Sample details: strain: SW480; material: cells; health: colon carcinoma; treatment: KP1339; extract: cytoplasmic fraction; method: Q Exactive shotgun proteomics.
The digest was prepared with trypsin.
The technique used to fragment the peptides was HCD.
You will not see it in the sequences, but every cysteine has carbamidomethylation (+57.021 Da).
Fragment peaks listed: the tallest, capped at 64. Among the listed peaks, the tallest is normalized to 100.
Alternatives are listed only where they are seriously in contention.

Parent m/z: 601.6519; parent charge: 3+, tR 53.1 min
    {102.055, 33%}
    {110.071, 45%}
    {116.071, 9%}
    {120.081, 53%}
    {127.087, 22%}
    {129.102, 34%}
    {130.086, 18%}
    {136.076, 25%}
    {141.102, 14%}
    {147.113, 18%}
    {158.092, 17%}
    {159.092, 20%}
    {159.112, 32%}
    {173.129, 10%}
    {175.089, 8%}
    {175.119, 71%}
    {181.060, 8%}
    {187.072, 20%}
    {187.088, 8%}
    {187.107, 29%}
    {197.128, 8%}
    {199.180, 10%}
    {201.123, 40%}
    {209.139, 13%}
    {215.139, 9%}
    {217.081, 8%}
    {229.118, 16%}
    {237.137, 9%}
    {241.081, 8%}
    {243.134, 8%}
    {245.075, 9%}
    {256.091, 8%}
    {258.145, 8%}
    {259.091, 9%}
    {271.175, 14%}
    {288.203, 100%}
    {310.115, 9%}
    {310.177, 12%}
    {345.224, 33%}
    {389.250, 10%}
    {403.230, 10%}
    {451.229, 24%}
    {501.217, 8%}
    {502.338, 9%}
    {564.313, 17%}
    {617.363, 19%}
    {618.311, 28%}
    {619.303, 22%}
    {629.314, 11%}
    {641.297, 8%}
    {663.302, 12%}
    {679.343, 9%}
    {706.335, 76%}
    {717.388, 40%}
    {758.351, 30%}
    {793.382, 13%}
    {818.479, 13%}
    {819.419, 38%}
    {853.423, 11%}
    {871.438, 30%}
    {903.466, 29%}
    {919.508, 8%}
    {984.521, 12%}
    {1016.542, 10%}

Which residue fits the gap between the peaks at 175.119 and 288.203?
The match is leucine or isoleucine (L/I): gap 113.084, residue mass 113.084.

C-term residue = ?
It is arginine (R).

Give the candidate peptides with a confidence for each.
KELEEELLLSSEDLR
Reliability: high, 99%

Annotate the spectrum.
ion	m/z
immonium E	102.055
y1-NH3	158.092
y1	175.119
b2	258.145
y2-NH3	271.175
y2	288.203
y3	403.230
int. ELEE	501.217
y5	619.303
b5	629.314
y6	706.335
b6	758.351
y7	819.419
b7-H2O	853.423
b7	871.438
b8	984.521

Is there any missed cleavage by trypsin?
No cut occurred after K1, so the count is 1.

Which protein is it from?
Breast cancer anti-estrogen resistance protein 3 (BCAR3, O75815), residues 136 to 150.

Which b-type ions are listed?
b2, b5, b6, b7 and b8.